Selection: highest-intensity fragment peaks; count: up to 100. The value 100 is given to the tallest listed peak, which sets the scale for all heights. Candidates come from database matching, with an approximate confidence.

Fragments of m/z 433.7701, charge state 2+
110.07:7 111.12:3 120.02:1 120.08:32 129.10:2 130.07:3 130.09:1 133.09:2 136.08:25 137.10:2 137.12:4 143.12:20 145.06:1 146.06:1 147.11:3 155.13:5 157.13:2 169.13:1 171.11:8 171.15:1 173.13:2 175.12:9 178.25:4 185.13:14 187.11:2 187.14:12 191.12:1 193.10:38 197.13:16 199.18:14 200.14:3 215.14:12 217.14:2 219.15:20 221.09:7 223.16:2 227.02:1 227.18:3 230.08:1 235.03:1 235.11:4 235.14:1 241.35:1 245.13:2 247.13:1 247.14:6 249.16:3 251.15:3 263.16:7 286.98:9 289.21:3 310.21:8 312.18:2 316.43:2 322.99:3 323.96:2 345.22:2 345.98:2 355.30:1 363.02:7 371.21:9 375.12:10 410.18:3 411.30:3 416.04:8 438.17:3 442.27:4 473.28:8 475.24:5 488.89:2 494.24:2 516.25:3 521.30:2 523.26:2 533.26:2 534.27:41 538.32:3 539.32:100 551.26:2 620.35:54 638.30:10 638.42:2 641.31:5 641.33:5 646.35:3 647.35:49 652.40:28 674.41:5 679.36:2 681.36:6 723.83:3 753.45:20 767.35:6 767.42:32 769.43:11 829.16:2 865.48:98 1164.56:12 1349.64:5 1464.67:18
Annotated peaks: 185.13 = y1+ +R(+10), 442.27 = y4+ +SIG, 539.32 = y5+ +P, 652.40 = y6+ +L, 753.45 = y7+ +T, 215.14 = b2+ +IT, 521.30 = y5-H2O+, 197.13 = b2-H2O+, 310.21 = b3-H2O+, 187.14 = a2+
Possible identities:
  ITLPSIGR(+10) [99%]
PTMs: a heavy SILAC label on R8
Molecular formula: C32[13C]6H69N7[15N]4O11
Mass error: -0.5 ppm
Intensity explained: 23%
Bonds covered: 5 of 7
Protein match: SEC23-interacting protein (SEC23IP, Q9Y6Y8)
Species: Homo sapiens
Precursor neutral mass: 865.526 Da
Order not fixed by the main ion series: S5-G7

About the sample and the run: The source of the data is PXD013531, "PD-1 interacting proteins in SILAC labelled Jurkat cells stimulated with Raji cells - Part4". Sample: Homo sapiens. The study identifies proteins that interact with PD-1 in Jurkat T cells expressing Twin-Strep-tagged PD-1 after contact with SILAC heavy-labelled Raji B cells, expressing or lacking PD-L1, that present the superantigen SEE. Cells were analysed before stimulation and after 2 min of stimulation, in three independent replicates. The sample: strain: Jurkat T cells with heavy-labelled Raji B cells; material: PD-1-OST affinity-purified complexes from cell lysate; extract: Strep-Tactin affinity purification. Enzyme: trypsin. These spectra were measured on Orbitrap Fusion Lumos. The peak lists were processed by MaxQuant, which moves fragments of known charge to their 1+ m/z.